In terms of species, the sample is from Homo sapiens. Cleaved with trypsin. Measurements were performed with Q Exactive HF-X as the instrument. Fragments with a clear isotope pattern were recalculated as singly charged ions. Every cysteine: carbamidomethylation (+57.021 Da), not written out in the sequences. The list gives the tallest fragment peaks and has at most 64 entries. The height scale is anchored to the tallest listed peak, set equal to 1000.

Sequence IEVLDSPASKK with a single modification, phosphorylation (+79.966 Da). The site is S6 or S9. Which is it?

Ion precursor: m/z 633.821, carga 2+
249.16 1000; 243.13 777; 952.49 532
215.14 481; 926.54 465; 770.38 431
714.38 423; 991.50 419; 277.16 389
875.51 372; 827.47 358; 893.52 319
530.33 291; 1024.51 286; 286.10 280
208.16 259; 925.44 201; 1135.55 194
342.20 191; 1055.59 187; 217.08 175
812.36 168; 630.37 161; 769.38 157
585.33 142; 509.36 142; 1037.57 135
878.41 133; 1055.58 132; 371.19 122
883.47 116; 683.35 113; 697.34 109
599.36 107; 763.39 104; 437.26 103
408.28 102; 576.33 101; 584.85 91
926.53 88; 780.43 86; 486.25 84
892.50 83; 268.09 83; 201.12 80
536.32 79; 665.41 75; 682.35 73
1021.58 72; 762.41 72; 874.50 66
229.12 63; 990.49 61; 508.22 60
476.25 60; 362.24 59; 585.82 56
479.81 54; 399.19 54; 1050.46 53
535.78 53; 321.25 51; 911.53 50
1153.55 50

Judged by y3+ at 362.24 and y5+ at 530.33, the fit is to S6 and not to S9. The position is S6, as in IEVLDS[Phospho]PASKK.

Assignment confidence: 99%
Peak assignments:
- y3+, 362.24
- y5+, 530.33
- y6+, 697.34
- y7+, 812.36
- y8+, 925.44
- y9+, 1024.51
- y10+, 1153.55
- b2+, 243.13
- b3+, 342.20
- y6-H3PO4+, 599.36
- y7-H3PO4+, 714.38
- y8-H3PO4+, 827.47
- y9-H3PO4+, 926.53
- y10-H3PO4+, 1055.58
- y10-H2O+, 1135.55
- a2+, 215.14